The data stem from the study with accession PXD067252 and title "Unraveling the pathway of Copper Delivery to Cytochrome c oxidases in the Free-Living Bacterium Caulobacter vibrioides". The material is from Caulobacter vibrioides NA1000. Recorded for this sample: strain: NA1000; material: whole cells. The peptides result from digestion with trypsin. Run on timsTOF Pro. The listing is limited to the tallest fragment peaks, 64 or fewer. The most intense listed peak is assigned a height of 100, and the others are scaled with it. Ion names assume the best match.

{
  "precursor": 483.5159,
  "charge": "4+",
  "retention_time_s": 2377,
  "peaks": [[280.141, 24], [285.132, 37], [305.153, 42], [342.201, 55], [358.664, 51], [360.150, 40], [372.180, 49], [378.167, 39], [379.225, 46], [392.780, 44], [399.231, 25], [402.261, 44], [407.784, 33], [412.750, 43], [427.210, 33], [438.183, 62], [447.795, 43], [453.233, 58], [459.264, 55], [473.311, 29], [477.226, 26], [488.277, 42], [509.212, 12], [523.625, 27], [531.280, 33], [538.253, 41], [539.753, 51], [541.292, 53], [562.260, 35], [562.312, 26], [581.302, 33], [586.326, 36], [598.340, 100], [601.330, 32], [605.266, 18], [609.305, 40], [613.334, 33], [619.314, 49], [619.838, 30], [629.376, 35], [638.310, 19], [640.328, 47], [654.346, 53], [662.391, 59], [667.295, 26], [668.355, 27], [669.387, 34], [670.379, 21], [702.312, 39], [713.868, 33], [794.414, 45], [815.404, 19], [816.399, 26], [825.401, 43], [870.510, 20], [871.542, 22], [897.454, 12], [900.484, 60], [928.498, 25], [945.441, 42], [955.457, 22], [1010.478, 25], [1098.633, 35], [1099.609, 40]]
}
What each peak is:
mz,ion
473.311,y5
379.225,y7 2+ +FH
870.510,y8 +I
1098.633,y10 +DI
598.340,y11 2+ +P
399.231,y11 3+
662.391,y12 2+ +K
562.312,y15 3+ +TEM
477.226,b4
531.280,b9 2+
815.404,b7-H2O
816.399,b7-NH3
Top candidate: VFTEMKPDIIFHAAALK
Confidence: 99%
Theoretical neutral mass: 1930.0386 Da; Precursor mass error: -2.1 ppm; Explained intensity: 18%; Precursor neutral mass: 1930.034 Da; Stretches of unproven order: V1-F2, T3-E4, D8-I9, F11-H12, A13-K17